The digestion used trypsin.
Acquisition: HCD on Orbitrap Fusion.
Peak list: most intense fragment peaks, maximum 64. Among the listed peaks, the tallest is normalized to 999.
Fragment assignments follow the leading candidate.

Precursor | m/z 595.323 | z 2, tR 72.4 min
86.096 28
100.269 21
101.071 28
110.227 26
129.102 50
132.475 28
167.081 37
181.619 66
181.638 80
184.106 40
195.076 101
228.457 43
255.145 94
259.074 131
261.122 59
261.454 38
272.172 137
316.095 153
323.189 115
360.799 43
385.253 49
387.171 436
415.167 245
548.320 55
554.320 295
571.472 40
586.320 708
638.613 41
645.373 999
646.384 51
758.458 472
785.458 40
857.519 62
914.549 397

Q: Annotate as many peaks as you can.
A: 86.10 -> imm(L/I); 101.07 -> a1; 255.15 -> y2-NH3; 259.07 -> b2-NH3; 261.12 -> int PY; 272.17 -> y2; 316.10 -> b3-NH3; 323.19 -> y5 2+; 385.25 -> y3; 415.17 -> b4-NH3; 548.32 -> y4; 586.32 -> p-H2O 2+; 645.37 -> y5; 758.46 -> y6; 857.52 -> y7; 914.55 -> y8

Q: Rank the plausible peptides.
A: {"QM(+15.99)GVLPYIPR": "99%"}

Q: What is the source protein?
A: Exocyst complex component SEC3A (SEC3A, Q9SX85), residues 671 to 680; the same sequence is also encoded elsewhere (other genes: 6).

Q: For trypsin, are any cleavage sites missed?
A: No, none.

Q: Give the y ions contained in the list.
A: y2, y3, y4, y5, y6, y7 and y8.